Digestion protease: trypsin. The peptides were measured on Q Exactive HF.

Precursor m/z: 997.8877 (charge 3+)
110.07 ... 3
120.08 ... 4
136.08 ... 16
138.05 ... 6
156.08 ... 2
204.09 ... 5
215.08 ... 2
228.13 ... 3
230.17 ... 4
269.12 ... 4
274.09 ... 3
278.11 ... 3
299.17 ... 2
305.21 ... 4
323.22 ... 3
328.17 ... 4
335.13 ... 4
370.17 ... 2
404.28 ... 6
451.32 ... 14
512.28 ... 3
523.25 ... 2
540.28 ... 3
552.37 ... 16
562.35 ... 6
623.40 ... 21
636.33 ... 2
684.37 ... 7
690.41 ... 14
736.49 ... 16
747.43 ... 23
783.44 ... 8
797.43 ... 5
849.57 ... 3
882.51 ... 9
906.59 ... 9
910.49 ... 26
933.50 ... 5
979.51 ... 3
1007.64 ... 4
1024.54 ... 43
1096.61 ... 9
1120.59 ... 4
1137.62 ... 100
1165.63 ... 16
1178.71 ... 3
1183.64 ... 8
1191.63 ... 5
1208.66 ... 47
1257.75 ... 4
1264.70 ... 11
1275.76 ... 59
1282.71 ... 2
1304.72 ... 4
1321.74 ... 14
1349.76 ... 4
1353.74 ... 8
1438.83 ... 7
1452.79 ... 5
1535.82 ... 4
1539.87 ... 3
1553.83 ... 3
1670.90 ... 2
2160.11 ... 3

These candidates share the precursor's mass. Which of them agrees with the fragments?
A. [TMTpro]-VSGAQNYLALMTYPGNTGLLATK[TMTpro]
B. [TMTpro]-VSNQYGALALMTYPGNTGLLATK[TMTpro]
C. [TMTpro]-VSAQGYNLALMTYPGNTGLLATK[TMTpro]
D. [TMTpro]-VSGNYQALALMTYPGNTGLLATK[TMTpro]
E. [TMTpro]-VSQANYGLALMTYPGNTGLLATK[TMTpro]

Option C, [TMTpro]-VSAQGYNLALMTYPGNTGLLATK[TMTpro]. Compare the matched b and y ions: 20 for A, 19 for B, 23 for C, 20 for D and 20 for E.

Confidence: near certain, 99%
Peaks accounted for: 136.08 = Imm-Y, 228.13 = int. NL, 269.12 = int. PGN, 278.11 = int. YN, 299.17 = int. NLA, 305.21 = cleaved tag, 335.13 = int. GYN, 370.17 = int. PGNT, 404.28 = b(1), 451.32 = y(1), 540.28 = int. PGNTGL, 552.37 = y(2), 562.35 = b(3), 623.40 = y(3), 690.41 = b(4), 736.49 = y(4), 747.43 = b(5), 849.57 = y(5), 882.51 = a(6), 906.59 = y(6), 910.49 = b(6), 1007.64 = y(7), 1024.54 = b(7), 1120.59 = b(8)-17, 1137.62 = b(8), 1178.71 = y(9), 1191.63 = b(9)-17, 1208.66 = b(9), 1257.75 = y(10)-18, 1275.76 = y(10), 1304.72 = b(10)-17, 1321.74 = b(10), 1438.83 = y(11), 1452.79 = b(11), 1535.82 = b(12)-18, 1539.87 = y(12), 1553.83 = b(12), 1670.90 = y(13)